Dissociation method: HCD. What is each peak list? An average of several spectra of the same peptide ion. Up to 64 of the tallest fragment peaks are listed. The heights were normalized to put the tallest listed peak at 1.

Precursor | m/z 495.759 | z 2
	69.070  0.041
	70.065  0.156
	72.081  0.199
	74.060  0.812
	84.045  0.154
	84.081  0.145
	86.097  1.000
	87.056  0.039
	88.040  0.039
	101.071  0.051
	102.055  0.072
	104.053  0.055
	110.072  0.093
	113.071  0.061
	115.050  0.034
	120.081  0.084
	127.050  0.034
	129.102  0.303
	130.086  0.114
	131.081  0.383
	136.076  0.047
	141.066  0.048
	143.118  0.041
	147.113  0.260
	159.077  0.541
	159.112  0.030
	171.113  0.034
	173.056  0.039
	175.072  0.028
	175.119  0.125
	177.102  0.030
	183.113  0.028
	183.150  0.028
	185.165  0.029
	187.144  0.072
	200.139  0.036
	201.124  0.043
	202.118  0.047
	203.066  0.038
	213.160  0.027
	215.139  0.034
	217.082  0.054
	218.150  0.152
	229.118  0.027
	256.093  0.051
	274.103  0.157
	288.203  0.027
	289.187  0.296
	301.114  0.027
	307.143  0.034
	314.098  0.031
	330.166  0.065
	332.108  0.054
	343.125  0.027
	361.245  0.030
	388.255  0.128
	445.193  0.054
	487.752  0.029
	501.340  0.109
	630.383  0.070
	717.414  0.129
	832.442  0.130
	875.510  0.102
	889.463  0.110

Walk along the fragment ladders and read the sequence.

Precursor: m/z 495.759; charge: 2+; neutral mass: 989.503 Da.

Series: y; read from: C-terminus; start: water plus a proton (19.018):
y1 147.113: +128.095 = K
y2 218.150: +71.037 = A
y3 289.187: +71.037 = A
y4 388.255: +99.068 = V
y5 501.340: +113.085 = L/I
y6 630.383: +129.043 = E
y7 717.414: +87.031 = S
y8 832.442: +115.028 = D
y9 889.463: +57.021 = G
MH+ minus the last y ion: 101.05 = T

Start at 1.007 (a proton) and follow the b series from the N-terminus:
b2 159.077: +158.070 = a mass that would fit A + S, or G + T
b3 274.103: +115.026 = D

Matched peptide: TGDSELVAAK. Calculated mass: 989.503 Da. These steps cannot tell L from I.

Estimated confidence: firm
What each peak is: 72.08: imm. V; 74.06: a_1; 84.05: imm. E-H2O; 84.08: imm. K-NH3; 86.10: imm. L/I; 88.04: imm. D; 102.06: imm. E; 129.10: y_1-H2O; 130.09: y_1-NH3; 131.08: a_2; 141.07: b_2-H2O; 143.12: int VA-CO; 147.11: y_1; 159.08: b_2; 171.11: int VA; 173.06: int GD; 175.07: int DS-CO; 185.17: int LV-CO; 200.14: y_2-H2O; 201.12: y_2-NH3; 203.07: int DS; 213.16: int LV; 217.08: int SE; 218.15: y_2; 256.09: b_3-H2O; 274.10: b_3; 289.19: y_3; 314.10: int DSE-H2O; 330.17: int SEL; 332.11: int DSE; 343.13: b_4-H2O; 388.26: y_4; 445.19: int DSEL; 501.34: y_5; 630.38: y_6; 717.41: y_7; 832.44: y_8; 889.46: y_9